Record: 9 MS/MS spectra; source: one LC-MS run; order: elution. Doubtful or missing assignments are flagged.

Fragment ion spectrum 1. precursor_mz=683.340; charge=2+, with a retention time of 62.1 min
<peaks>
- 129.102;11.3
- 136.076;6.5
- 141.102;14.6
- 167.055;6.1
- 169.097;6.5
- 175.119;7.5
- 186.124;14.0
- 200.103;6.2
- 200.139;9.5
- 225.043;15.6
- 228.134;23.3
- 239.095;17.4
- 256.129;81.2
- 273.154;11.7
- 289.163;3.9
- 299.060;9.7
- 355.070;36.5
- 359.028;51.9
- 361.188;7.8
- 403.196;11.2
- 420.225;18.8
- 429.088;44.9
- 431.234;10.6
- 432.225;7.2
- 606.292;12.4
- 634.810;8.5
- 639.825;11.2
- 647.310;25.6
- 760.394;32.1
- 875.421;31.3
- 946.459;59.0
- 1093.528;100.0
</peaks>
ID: SK[Carbamidomethyl]FADLSEAANR (fair, 70%)
Peak identities:
175.12,y1
289.16,y2
431.23,y4
647.31,y6
760.39,y7
875.42,y8
946.46,y9
1093.53,y10
639.83,y11^2
273.15,b2
420.23,b3
606.29,b5
256.13,b2-17
403.20,b3-17

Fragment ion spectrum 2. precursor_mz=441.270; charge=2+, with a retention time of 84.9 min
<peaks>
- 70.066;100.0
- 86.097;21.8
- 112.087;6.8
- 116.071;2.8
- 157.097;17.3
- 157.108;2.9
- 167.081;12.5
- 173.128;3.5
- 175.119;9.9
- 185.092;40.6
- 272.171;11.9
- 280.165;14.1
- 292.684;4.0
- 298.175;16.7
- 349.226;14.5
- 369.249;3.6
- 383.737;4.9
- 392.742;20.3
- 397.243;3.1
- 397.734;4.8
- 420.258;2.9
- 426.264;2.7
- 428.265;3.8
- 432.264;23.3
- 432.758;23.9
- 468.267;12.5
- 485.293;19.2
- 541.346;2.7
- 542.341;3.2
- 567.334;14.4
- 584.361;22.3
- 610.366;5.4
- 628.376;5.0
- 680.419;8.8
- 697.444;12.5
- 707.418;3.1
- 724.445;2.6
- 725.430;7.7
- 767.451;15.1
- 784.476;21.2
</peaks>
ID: PSIVGRPR (firm, 99%)
Peak identities:
175.12,y1
272.17,y2
485.29,y4
584.36,y5
292.68,y5^2
697.44,y6
349.23,y6^2
784.48,y7
392.74,y7^2
185.09,b2
298.18,b3
397.24,b4
610.37,b6
707.42,b7
157.11,y1-18
468.27,y4-17
567.33,y5-17
680.42,y6-17
767.45,y7-17
383.74,y7-18^2
167.08,b2-18
280.17,b3-18
157.10,a2
369.25,a4
432.26,prec-18^2
432.76,prec-17^2
70.07,imm(P)
86.10,imm(L/I)
112.09,imm(R-17)

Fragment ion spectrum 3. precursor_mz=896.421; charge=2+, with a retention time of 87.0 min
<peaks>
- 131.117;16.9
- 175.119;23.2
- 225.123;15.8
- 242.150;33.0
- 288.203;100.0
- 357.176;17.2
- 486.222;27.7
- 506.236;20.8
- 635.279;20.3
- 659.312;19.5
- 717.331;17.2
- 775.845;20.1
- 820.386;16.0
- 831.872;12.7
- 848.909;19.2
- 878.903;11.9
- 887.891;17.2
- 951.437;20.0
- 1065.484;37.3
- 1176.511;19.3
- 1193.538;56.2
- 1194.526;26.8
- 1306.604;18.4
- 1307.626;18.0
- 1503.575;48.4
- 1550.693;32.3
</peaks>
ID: LQDEIQNMK[Carbamidomethyl]EEMAR (fair, 70%)
Peak identities:
175.12,y1
506.24,y4
635.28,y5
820.39,y6
951.44,y7
1065.48,y8
1193.54,y9
1306.60,y10
1550.69,y12
775.85,y12^2
242.15,b2
357.18,b3
486.22,b4
1176.51,y9-17
225.12,b2-17

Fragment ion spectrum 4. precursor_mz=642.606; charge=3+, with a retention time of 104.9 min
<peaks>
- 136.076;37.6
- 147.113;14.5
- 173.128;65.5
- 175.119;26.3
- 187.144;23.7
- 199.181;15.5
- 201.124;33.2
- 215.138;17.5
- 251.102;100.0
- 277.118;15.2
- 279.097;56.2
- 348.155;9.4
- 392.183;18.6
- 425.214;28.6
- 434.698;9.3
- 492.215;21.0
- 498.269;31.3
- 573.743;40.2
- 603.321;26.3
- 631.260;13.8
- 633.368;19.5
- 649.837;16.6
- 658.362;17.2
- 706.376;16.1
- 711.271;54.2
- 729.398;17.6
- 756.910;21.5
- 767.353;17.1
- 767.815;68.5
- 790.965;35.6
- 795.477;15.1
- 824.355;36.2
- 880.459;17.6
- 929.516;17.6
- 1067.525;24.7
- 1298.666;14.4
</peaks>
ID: DYLLC[Carbamidomethyl]DYN[Deamidated]RDGDSYR (firm, 98%)
Peak identities:
175.12,y1
425.21,y3
434.70,y7^2
492.22,y8^2
573.74,y9^2
631.26,y10^2
711.27,y11^2
767.82,y12^2
824.36,y13^2
279.10,b2
392.18,b3
251.10,a2
136.08,imm(Y)

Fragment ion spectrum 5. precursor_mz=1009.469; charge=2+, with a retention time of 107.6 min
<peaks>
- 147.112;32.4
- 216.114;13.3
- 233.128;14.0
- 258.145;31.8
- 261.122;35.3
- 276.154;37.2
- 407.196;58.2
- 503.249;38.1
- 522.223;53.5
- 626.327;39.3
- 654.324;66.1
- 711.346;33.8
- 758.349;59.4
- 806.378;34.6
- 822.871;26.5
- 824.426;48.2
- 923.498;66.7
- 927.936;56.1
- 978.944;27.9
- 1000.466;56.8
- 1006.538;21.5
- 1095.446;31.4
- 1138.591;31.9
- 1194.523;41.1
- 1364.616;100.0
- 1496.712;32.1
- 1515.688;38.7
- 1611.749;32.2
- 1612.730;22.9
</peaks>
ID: YPIEHGIITNWD[Carbamidomethyl]DMEK (fair, 75%)
Peak identities:
147.11,y1
276.15,y2
407.20,y3
522.22,y4
1095.45,y8
1515.69,y12
758.35,y12^2
822.87,y13^2
927.94,y15^2
261.12,b2
503.25,b4
923.50,b8
1138.59,b10
1496.71,b12
1611.75,b13
806.38,b13^2
258.15,y2-18
1006.54,b9-18
654.32,b11-17^2
233.13,a2
1000.47,prec-18^2

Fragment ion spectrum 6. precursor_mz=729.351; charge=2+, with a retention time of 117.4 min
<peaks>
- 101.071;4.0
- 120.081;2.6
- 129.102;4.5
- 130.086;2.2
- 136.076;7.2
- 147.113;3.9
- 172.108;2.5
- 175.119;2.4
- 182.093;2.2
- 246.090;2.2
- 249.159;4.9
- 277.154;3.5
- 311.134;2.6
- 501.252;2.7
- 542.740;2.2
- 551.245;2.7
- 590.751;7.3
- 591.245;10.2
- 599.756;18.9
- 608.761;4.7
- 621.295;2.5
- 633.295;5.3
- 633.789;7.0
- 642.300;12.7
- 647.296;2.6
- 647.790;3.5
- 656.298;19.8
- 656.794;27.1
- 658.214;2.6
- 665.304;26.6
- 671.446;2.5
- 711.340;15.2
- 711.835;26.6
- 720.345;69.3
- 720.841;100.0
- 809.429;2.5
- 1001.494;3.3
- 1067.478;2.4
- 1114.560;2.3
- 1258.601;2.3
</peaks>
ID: QAQEYEALLNIK with a calcium ion in place of two protons (+37.947 Da); the site is not settled (tentative, 40%)
Peak identities:
147.11,y1
671.45,y6
1001.49,y8
501.25,y8^2
1258.60,y10
129.10,y1-18
130.09,y1-17
621.30,y10-17^2
182.09,b2-18
311.13,b3-17
101.07,a1
172.11,a2
720.35,prec-18^2
720.84,prec-17^2
136.08,imm(Y)

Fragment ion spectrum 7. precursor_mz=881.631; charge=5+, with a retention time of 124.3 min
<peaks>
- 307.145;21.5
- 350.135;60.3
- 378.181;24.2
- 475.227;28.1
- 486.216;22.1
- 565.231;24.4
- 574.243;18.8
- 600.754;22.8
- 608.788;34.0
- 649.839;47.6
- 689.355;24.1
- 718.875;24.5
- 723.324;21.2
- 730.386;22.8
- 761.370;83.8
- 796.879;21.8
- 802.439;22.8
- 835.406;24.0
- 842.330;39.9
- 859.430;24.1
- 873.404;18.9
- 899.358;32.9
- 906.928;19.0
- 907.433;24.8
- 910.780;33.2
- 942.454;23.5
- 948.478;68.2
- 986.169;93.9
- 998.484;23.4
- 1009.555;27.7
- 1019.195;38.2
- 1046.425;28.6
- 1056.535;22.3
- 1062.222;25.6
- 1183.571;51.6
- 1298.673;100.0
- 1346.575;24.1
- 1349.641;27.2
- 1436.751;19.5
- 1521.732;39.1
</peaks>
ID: NDPPM[Oxidation]EAAGFTAQVIILNHPGQISAGYAPVLDC[Carbamidomethyl]HTAHIAC[Carbamidomethyl]K as its M+3 isotope (good, 90%)
Peak identities:
307.15,y2
378.18,y3
1521.73,y13
761.37,y13^2
796.88,y14^2
906.93,y16^2
942.45,y17^2
1183.57,y22^2
910.78,y25^3
948.48,y26^3
986.17,y27^3
1019.20,y28^3
842.33,b8
899.36,b9
1046.43,b10
1346.58,b13
907.43,y16^2 isotope

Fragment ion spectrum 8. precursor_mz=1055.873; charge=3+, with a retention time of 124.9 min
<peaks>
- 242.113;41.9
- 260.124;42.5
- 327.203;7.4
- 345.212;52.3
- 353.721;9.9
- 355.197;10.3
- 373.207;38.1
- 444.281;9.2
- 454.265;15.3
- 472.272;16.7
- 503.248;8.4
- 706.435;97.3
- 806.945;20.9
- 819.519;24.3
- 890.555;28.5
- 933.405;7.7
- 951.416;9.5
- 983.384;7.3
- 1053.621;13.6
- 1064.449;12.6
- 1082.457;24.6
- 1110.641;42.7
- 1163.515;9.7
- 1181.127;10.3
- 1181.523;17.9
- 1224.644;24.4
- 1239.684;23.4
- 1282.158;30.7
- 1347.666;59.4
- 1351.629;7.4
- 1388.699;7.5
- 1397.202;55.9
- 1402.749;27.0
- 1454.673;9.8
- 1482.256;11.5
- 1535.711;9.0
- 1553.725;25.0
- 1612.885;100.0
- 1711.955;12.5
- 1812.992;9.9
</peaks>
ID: TTGIVMDSGD[Dehydrated]GVTHTVPIYEGYALPHAILR (tentative, 50%); TTGIVMDSGDGVT[Dehydrated]HTVPIYEGYALPHAILR (speculative, 20%); TTGIVMDS[Dehydrated]GDGVTHTVPIYEGYALPHAILR (speculative, 5%); TTGIVMDSGDGVTHT[Dehydrated]VPIYEGYALPHAILR (speculative, 5%)
Same sequence; the site is what is uncertain.
Peak identities, taking the likeliest candidate:
706.44,y6
353.72,y6^2
819.52,y7
890.56,y8
1053.62,y9
1110.64,y10
1239.68,y11
1402.75,y12
1612.89,y14
806.95,y14^2
1711.96,y15
1812.99,y16
1181.13,y22^2
1224.64,y23^2
1282.16,y24^2
1397.20,y26^2
1482.26,y28^2
260.12,b3
373.21,b4
472.27,b5
1553.73,b16
345.21,y6-17^2
1388.70,y26-17^2
242.11,b3-18
355.20,b4-18
454.27,b5-18
1535.71,b16-18
444.28,a5
503.25,internal-PIYE

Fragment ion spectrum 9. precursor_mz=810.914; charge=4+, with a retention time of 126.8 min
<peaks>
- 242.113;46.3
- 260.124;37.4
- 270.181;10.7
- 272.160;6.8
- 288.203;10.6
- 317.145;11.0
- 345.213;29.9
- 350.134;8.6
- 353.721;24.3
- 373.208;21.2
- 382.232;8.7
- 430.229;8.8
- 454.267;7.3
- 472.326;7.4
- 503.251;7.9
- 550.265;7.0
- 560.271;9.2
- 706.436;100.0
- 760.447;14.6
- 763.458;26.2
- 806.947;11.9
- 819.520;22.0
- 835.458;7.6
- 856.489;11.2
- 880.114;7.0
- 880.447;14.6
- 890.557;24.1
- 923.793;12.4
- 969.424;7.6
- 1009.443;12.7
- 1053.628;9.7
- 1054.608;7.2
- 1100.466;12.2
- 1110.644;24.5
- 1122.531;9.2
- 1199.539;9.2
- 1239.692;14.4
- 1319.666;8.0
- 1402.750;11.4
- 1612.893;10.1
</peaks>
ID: TTGIVMD[Carbamidomethyl]SGDGVTHTVPIYEGYALPHAILR (speculative, 10%); TTGIVMDSGDGVTH[Carbamidomethyl]TVPIYEGYALPHAILR (speculative, 10%); TTGIVMDSGD[Carbamidomethyl]GVTHTVPIYEGYALPHAILR (speculative, 10%)
Same sequence; the site is what is uncertain.
Peak identities, taking the likeliest candidate:
288.20,y2
472.33,y4
706.44,y6
353.72,y6^2
819.52,y7
890.56,y8
1053.63,y9
1110.64,y10
1239.69,y11
1402.75,y12
1612.89,y14
806.95,y14^2
856.49,y15^2
1319.67,y24^2
880.11,y24^3
260.12,b3
373.21,b4
345.21,y6-17^2
242.11,b3-18
454.27,b5-18
270.18,internal-GIV
272.16,internal-TGI
350.13,internal-YEG
503.25,internal-PIYE
560.27,internal-PIYEG
880.45,y24^3 isotope

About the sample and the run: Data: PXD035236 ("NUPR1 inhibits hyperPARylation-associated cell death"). Sample origin: Homo sapiens. Experimental condition: strain: MiaPaCa-2; material: cell lysate immunoprecipitate; genotype: Flag-NUPR1 overexpression; treatment: glucose starvation; time: 24 h; extract: anti-Flag immunoprecipitation. The digest was prepared with trypsin. The measurements used Q Exactive Plus as the mass spectrometer and HCD for fragmentation.